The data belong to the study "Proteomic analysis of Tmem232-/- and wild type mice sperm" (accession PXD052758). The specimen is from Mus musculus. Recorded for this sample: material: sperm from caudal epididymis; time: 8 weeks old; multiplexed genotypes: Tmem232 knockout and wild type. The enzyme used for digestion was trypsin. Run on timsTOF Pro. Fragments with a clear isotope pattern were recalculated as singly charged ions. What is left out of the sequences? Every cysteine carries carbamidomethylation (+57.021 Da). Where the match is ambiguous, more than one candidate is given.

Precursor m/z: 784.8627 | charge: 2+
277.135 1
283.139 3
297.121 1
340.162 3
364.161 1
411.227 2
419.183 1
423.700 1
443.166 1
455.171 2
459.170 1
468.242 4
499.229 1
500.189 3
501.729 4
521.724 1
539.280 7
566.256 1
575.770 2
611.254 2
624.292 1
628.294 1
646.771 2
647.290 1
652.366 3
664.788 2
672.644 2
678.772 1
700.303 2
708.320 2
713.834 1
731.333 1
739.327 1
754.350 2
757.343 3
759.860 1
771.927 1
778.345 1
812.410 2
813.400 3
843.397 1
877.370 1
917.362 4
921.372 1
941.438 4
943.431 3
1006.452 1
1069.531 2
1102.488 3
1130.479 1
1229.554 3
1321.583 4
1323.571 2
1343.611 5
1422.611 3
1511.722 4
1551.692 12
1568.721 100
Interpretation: GPANCKECIAGYTK [99%]
Modified residues: only the fixed ones
Elemental formula: C65H105N19O22S2
Theoretical neutral mass: 1567.7123 Da
Error: -0.9 ppm
Explained intensity: 70%
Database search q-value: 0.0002
Source protein: Protein disulfide isomerase Creld2 (Creld2, Q9CYA0)
Organism: Mus musculus
Residues whose order the peaks leave open: P2-A3
Annotated peaks: 1568.721 is precursor, 539.280 is y5, 1343.611 is y11, 941.438 is y8, 917.362 is b8, 1511.722 is y13, 1321.583 is b12, 468.242 is y4, 283.139 is internal-PAN, 1422.611 is b13, 500.189 is b5, 1229.554 is y10, 757.343 is b7, 652.366 is y6, 340.162 is b4, 1069.531 is y9, 812.410 is y7, 611.254 is b6-NH3, 411.227 is y3, 628.294 is b6, 739.327 is b7-H2O